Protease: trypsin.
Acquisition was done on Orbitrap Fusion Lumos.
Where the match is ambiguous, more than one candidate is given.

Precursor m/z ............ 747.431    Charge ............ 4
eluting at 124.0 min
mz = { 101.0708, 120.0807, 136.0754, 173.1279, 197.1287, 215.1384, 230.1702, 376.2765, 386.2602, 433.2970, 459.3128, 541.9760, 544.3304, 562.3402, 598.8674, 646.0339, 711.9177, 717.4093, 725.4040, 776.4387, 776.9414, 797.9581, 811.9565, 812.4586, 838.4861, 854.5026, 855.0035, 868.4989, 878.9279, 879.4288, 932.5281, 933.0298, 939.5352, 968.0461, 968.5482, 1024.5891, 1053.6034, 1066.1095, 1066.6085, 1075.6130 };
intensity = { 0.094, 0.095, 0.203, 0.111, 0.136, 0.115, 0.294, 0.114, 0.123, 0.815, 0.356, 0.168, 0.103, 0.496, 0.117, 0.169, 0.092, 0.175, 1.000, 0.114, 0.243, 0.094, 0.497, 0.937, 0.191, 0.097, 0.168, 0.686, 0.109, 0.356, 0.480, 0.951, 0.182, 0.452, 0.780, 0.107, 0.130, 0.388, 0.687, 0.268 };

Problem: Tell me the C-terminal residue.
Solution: It is lysine (K).

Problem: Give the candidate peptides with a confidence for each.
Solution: TK[TMT6plex]PVTGNLRPEEALQALTIYEGK[TMT6plex]
Reliability: 99%
Other possibilities: -

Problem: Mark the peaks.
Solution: 101.07 = immonium Q, 136.08 = immonium Y, 197.13 = int(PV), 215.14 = int(LT), 230.17 = cleaved tag, 376.28 = y1, 433.30 = y2, 459.31 = b2, 544.33 = y3-H2O, 562.34 = y3, 598.87 = b9++, 711.92 = b11++, 725.40 = y4, 776.44 = b12++, 811.96 = b13++, 812.46 = b13++ isotope, 838.49 = y5, 868.50 = b14++, 932.53 = b15++, 933.03 = b15++ isotope, 939.54 = y6, 968.05 = b16++, 968.55 = b16++ isotope, 1024.59 = b17++, 1066.11 = b18-H2O++, 1066.61 = b18-NH3++

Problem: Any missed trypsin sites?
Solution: It has none.

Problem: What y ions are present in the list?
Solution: y1, y2, y3, y4, y5 and y6.

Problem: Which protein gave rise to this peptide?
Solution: AAA+ ATPase domain-containing protein (DYNC1H1, A0ABI7XU61), residues 1264 to 1286.